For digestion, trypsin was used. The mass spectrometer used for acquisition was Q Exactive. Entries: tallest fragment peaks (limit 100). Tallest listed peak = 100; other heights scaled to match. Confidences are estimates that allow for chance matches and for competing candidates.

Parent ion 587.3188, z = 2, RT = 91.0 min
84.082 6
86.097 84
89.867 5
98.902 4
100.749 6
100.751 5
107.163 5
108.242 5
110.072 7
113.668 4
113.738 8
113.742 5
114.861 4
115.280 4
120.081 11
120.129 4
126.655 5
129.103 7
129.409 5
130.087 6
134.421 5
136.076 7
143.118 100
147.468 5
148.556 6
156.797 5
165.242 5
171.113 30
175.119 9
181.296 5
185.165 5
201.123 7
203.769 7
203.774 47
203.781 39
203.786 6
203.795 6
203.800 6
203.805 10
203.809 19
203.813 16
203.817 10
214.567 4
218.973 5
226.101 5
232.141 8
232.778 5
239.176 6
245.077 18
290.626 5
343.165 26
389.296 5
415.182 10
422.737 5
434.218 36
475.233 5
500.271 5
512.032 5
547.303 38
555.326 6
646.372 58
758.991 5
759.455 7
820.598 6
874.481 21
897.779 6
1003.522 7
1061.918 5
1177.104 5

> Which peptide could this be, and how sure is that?
GLEDIVLAMGR
ID confidence: high, 99%
Close rivals: none close

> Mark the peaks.
a2: 143.118
L/I immonium: 86.097
y6: 646.372
y5: 547.303
y4: 434.218
b2: 171.113
y8: 874.481
int ED: 245.077
b4: 415.182
y1: 175.119
y2: 232.141
y7: 759.455
y9: 1003.522

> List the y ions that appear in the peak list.
y1, y2, y4, y5, y6, y7, y8 and y9.